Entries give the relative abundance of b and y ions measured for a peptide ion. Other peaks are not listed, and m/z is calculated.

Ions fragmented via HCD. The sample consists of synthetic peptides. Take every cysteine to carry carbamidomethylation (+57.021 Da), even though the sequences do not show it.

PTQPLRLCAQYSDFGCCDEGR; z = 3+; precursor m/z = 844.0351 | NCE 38
175.119 <3301> [y1+]
181.095 <4099> [y3++]
199.108 <2900> [b2+]
232.140 <5400> [y2+]
327.166 <800> [b3+]
361.183 <10000> [y3+]
476.210 <1300> [y4+]
636.241 <2400> [y5+]
693.404 <1000> [b6+]
796.271 <1899> [y6+]
853.293 <6001> [y7+]
966.519 <600> [b8+]
1000.361 <9502> [y8+]
1037.556 <800> [b9+]
1102.469 <3401> [y18++]
1115.388 <2200> [y9+]
1165.615 <1400> [b10+]
1202.420 <3401> [y10+]
1217.023 <600> [y20++]
1365.483 <1700> [y11+]
1493.542 <600> [y12+]
1530.737 <500> [b13+]
1564.579 <500> [y13+]
1724.610 <500> [y14+]

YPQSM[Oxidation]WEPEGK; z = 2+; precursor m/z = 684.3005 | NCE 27
204.134 <2069> [y2+]
261.123 <1035> [b2+]
389.182 <690> [b3+]
430.230 <5171> [y4+]
476.214 <345> [b4+]
554.242 <690> [y9++]
559.272 <690> [y5+]
602.769 <10000> [y10++]
623.249 <345> [b5+]
745.352 <1035> [y6+]
892.387 <345> [y7+]
938.371 <2413> [b7+]
979.419 <2069> [y8+]
1107.478 <1379> [y9+]
1164.467 <690> [b9+]

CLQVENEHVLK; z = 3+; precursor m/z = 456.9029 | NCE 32
147.113 <10000> [y1+]
248.666 <698> [y4++]
260.197 <8140> [y2+]
274.122 <6860> [b2+]
359.265 <4187> [y3+]
370.208 <1628> [y6++]
402.181 <6396> [b3+]
434.730 <1511> [y7++]
484.264 <2209> [y8++]
496.324 <6396> [y4+]
501.249 <1163> [b4+]
505.722 <581> [b8++]
625.367 <3022> [y5+]
739.410 <7905> [y6+]
868.452 <9185> [y7+]
873.377 <581> [b7+]
967.521 <4302> [y8+]

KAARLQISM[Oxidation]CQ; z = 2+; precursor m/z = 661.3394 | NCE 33
147.076 <6699> [y1+]
200.139 <400> [b2+]
307.107 <10000> [y2+]
334.714 <400> [b6++]
427.278 <900> [b4+]
434.772 <800> [b8++]
454.142 <1801> [y3+]
508.289 <1400> [b9++]
540.362 <700> [b5+]
541.174 <1400> [y4+]
588.305 <1400> [b10++]
654.259 <500> [y5+]
668.420 <3401> [b6+]
781.504 <4700> [b7+]
868.536 <1899> [b8+]
1015.572 <2100> [b9+]
1122.539 <500> [y9+]
1175.602 <200> [b10+]
1193.577 <500> [y10+]

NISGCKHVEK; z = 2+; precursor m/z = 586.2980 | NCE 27
147.113 <1300> [y1+]
228.134 <3201> [b2+]
276.155 <1300> [y2+]
315.166 <300> [b3+]
375.224 <800> [y3+]
448.724 <200> [b8++]
472.735 <5498> [y8++]
512.283 <1200> [y4+]
513.245 <2100> [b9++]
529.277 <1801> [y9++]
640.378 <300> [y5+]
800.408 <200> [y6+]
857.430 <1801> [y7+]
896.441 <1200> [b8+]
944.462 <10000> [y8+]
1025.483 <1300> [b9+]

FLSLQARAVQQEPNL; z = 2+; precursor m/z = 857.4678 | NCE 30
246.145 <1899> [y2+]
261.160 <1100> [b2+]
343.198 <10000> [y3+]
348.192 <700> [b3+]
472.240 <400> [y4+]
557.822 <200> [b10++]
589.334 <100> [b5+]
600.299 <100> [y5+]
621.851 <300> [b11++]
686.373 <300> [b12++]
816.473 <500> [b7+]
887.510 <500> [b8+]
986.578 <1801> [b9+]
1054.564 <300> [y9+]
1114.637 <1700> [b10+]
1125.601 <500> [y10+]
1242.695 <1500> [b11+]
1253.660 <500> [y11+]
1366.744 <100> [y12+]
1371.738 <6802> [b12+]
1453.776 <400> [y13+]

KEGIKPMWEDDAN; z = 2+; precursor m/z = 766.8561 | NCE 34
133.061 <10000> [y1+]
204.098 <4081> [y2+]
258.145 <3675> [b2+]
315.166 <1429> [b3+]
319.125 <408> [y3+]
428.250 <6328> [b4+]
434.152 <817> [y4+]
485.763 <408> [b8++]
550.284 <1224> [b9++]
556.345 <9183> [b5+]
563.194 <612> [y5+]
607.797 <2653> [b10++]
665.311 <5102> [b11++]
700.829 <1429> [b12++]
749.274 <817> [y6+]
784.439 <2653> [b7+]
970.518 <2449> [b8+]
977.367 <2449> [y8+]
1099.560 <1224> [b9+]
1105.462 <1224> [y9+]
1214.587 <1224> [b10+]
1275.567 <612> [y11+]
1329.614 <612> [b11+]
1400.651 <612> [b12+]

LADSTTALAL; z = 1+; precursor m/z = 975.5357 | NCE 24
300.155 <200> [b3+]
488.235 <400> [b5+]
488.308 <700> [y5+]
589.283 <2000> [b6+]
660.320 <8501> [b7+]
676.388 <100> [y7+]
773.404 <10000> [b8+]
791.415 <100> [y8+]
844.441 <8398> [b9+]

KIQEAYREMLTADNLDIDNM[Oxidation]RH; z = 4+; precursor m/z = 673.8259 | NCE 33
156.077 <5863> [y1+]
230.110 <690> [y3++]
242.186 <1723> [b2+]
287.132 <2586> [y4++]
312.178 <1379> [y2+]
340.182 <172> [b8+++]
344.645 <2414> [y5++]
370.245 <690> [b3+]
401.187 <4482> [y6++]
445.248 <172> [b7++]
458.701 <1552> [y7++]
459.213 <1552> [y3+]
499.287 <517> [b4+]
509.769 <862> [b8++]
515.243 <1552> [y8++]
570.325 <345> [b5+]
572.264 <690> [y9++]
573.256 <3620> [y4+]
575.290 <2414> [b9++]
592.970 <345> [b15+++]
629.778 <172> [y10++]
631.832 <3792> [b10++]
682.356 <3965> [b11++]
688.283 <7929> [y5+]
715.820 <345> [y12++]
717.874 <2414> [b12++]
775.388 <10000> [b13++]
801.367 <3965> [y6+]
817.706 <345> [y20+++]
832.409 <6035> [b14++]
855.400 <517> [y21+++]
888.951 <690> [b15++]
916.394 <4827> [y7+]
946.465 <2241> [b16++]
980.454 <345> [y16++]
1029.478 <517> [y8+]
1143.521 <172> [y9+]
1149.572 <345> [b9+]
1262.656 <517> [b10+]